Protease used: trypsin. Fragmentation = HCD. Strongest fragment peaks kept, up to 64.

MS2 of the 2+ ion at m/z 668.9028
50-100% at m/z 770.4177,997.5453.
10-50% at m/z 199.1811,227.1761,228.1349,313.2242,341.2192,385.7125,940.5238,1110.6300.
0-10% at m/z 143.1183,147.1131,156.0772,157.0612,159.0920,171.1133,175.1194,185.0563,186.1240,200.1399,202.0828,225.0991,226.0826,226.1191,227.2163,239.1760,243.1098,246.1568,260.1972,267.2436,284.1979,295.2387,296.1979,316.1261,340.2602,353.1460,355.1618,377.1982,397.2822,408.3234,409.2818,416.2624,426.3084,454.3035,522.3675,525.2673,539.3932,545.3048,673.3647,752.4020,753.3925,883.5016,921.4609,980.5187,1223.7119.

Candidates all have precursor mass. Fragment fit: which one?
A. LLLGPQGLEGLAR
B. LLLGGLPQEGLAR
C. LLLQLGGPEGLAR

(B)

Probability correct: 99%
Labelled peaks:
143.1183	LG-CO internal
171.1133	LG internal
175.1194	y1
199.1811	a2
226.1191	PQ internal
227.1761	b2
228.1349	LGG internal
246.1568	y2
284.1979	LLG internal
340.2602	b3
341.2192	LLGG internal
355.1618	PQE internal
377.1982	y7-NH3^2
385.7125	y7^2
397.2822	b4
416.2624	y4
426.3084	a5
454.3035	b5
525.2673	PQEGL internal
545.3048	y5
673.3647	y6
752.4020	y7-H2O
753.3925	y7-NH3
770.4177	y7
883.5016	y8
940.5238	y9
980.5187	y10-NH3
997.5453	y10
1110.6300	y11
1223.7119	y12